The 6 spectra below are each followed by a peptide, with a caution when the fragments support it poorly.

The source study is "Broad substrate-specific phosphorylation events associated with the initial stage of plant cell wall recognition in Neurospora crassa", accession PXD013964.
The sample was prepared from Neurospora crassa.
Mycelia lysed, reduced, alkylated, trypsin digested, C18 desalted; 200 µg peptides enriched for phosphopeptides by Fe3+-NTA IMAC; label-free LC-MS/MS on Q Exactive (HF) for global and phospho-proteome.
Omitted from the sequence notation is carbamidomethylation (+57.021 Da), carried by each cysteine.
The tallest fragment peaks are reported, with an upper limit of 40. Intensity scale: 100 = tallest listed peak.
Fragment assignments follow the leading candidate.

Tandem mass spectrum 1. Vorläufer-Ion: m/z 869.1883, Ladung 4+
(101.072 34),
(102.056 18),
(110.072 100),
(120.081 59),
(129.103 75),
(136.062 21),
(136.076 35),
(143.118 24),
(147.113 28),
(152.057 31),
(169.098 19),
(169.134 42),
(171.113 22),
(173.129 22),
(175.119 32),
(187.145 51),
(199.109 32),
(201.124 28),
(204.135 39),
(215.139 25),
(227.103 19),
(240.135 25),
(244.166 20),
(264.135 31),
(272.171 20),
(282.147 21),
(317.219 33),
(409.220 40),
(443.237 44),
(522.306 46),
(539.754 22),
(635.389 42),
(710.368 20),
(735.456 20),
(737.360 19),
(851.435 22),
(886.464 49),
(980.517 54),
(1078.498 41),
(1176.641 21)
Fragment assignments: no assignments
Rank 1: no reliable match

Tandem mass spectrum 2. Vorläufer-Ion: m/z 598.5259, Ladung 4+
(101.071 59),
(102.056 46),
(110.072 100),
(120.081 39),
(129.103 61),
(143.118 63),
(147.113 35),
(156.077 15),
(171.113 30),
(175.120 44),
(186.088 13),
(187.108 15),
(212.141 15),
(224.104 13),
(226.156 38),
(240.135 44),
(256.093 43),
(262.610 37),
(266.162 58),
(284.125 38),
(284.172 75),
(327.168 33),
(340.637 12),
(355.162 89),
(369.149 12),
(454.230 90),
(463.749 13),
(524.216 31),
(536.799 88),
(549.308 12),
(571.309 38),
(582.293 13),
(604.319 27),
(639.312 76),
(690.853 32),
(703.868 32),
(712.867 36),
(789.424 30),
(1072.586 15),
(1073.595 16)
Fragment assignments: no assignments
Rank 1: no peptide assigned

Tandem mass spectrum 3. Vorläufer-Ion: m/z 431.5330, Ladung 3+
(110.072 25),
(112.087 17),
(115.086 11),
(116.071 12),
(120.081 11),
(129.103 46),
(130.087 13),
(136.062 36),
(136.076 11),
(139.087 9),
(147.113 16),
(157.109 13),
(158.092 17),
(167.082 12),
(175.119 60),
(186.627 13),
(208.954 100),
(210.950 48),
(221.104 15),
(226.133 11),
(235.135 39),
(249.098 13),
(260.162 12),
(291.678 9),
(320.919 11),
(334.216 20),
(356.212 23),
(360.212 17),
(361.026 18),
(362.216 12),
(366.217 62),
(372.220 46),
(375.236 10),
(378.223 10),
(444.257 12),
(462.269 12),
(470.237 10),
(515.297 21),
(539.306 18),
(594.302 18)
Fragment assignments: y1 at 175.119, b4-H3PO4^2 at 235.135, y5-H3PO4 at 515.297, imm R-NH3 at 112.087, y1-NH3 at 158.092, b2^2 at 157.109, y4-H3PO4 at 444.257, y3 at 375.236, b5-H3PO4^2 at 291.678
Rank 1: RRSS(ph)LAS(ph)LSR
Chance of being right: 0.45
Also possible: RRS(ph)SLAS(ph)LSR (0.35); RRSS(ph)LASLS(ph)R (0.10); RRS(ph)SLASLS(ph)R (0.05)
Localization is not certain.

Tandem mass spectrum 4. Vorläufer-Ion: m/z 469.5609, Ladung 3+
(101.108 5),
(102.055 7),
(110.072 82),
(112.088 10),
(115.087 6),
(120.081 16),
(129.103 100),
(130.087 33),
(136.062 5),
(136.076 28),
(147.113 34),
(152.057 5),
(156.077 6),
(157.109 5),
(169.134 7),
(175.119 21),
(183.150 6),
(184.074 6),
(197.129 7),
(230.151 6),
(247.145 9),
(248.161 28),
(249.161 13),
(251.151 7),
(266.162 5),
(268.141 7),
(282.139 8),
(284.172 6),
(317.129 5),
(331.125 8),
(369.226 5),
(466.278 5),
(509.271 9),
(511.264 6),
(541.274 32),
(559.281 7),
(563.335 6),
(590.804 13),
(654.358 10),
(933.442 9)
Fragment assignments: no assignments
Rank 1: unassigned

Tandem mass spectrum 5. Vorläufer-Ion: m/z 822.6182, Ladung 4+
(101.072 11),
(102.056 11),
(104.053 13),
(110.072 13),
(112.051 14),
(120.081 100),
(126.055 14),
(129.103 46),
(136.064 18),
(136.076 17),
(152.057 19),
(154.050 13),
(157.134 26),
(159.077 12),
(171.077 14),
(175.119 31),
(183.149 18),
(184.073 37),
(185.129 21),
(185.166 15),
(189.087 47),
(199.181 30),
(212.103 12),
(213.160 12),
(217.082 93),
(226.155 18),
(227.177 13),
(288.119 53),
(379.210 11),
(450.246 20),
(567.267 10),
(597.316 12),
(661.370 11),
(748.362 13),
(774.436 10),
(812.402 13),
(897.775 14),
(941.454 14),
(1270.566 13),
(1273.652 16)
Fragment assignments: no assignments
Rank 1: unidentified

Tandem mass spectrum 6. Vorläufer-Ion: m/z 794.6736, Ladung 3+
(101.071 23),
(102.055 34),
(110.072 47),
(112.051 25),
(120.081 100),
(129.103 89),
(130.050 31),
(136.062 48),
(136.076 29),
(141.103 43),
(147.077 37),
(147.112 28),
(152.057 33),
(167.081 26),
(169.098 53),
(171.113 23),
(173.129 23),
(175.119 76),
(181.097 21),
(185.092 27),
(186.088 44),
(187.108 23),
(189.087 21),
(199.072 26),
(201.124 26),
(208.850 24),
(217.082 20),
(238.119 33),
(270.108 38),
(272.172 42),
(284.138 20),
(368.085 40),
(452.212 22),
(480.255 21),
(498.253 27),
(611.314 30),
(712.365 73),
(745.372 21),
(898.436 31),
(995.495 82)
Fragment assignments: no assignments
Rank 1: not identified